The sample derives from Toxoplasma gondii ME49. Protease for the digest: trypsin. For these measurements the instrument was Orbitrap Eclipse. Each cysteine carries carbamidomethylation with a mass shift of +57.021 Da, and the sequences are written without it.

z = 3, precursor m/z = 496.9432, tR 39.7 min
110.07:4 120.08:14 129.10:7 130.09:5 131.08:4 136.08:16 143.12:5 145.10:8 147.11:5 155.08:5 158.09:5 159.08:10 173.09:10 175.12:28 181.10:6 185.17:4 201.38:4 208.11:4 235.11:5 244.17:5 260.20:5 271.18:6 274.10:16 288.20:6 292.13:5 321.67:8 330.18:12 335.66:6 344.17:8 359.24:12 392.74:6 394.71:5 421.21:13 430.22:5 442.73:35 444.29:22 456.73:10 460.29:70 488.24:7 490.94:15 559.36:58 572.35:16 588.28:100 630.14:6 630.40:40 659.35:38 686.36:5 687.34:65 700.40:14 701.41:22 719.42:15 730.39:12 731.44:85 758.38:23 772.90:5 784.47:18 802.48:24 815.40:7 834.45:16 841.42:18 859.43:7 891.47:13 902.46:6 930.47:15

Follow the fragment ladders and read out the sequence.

The precursor sits at m/z 496.9432 with charge 3+, so the neutral mass is 1487.808 Da.

Stepping through the y ions from the C-terminus, beginning from water plus a proton (19.018):
y1 175.12: +156.10 = R
y2 288.20: +113.08 = L/I
y3 359.24: +71.04 = A
y4 460.29: +101.05 = T
y5 559.36: +99.07 = V
y6 630.40: +71.04 = A
y7 731.44: +101.04 = T
y8 802.48: +71.04 = A
Subtracting the last y ion from MH+: 686.34 = a stretch that the mass alone does not identify

b ladder, read from the N-terminal end, beginning with a proton (1.007):
b? 588.28: +587.27 = a stretch that the mass alone does not identify
b? 687.34: +99.06 = V
b? 758.38: +71.04 = A
b? 859.43: +101.05 = T
b? 930.47: +71.04 = A

The steps fix [587.27 Da]VATAVTALR, where a mass stands for residues that they leave open. L stands for leucine or isoleucine, which have the same mass.

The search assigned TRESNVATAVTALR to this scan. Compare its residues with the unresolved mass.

587.27 Da is TRESN, whose residues add up to 587.266.
Its calculated mass is 1487.806 Da, and the precursor gives 1487.808.

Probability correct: 99%
What each peak is: y1 (175.12), y2 (288.20), y3 (359.24), y4 (460.29), y5 (559.36), y6 (630.40), y7 (731.44), y8 (802.48), b5 (588.28), b6 (687.34), b6++ (344.17), b7 (758.38), b8 (859.43), b8++ (430.22), b9 (930.47), y1-NH3 (158.09), y2-NH3 (271.18), y8-H2O (784.47), y8-H2O++ (392.74), b6-NH3++ (335.66), b8-H2O (841.42), b8-H2O++ (421.21), b9-H2O++ (456.73), a6 (659.35), a7 (730.39), prec-H2O+++ (490.94), AT-CO internal (145.10), AT-H2O internal (155.08), AT internal (173.09)